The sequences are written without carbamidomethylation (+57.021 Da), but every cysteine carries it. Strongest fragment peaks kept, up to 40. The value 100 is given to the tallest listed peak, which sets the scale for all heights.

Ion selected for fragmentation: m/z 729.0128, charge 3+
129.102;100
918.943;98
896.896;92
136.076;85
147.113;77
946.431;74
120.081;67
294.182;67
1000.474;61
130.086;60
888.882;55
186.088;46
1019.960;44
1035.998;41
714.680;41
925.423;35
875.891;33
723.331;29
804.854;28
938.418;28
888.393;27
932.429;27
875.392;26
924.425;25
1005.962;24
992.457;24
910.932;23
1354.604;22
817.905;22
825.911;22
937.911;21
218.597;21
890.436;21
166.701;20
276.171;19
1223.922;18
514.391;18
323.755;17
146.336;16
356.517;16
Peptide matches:
* (+43.01)-AAYGEFCSRHRDAVEVFK: 0.40
* something else: 0.60
Measured neutral mass: 2184.017 Da
Identified fragments: [(120.08, "imm(F)"), (129.10, "y1-H2O+"), (130.09, "y1-NH3+"), (136.08, "imm(Y)"), (147.11, "y1+"), (186.09, "b2+"), (276.17, "y2-H2O+"), (294.18, "y2+"), (723.33, "p-NH3+++"), (825.91, "y13++"), (888.39, "b15-NH3++"), (890.44, "y14++"), (896.90, "b15++"), (918.94, "y15++"), (937.91, "b16-NH3++"), (938.42, "b16-NH3++ isotope"), (946.43, "b16++"), (1000.47, "y16++"), (1019.96, "b17++"), (1036.00, "y17++")]

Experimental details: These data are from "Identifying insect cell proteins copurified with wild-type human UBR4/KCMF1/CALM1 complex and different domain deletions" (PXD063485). Sample from Trichoplusia ni. Proteins were cut into peptides with trypsin. Fragment spectra were generated by HCD and measured on Orbitrap Exploris 480.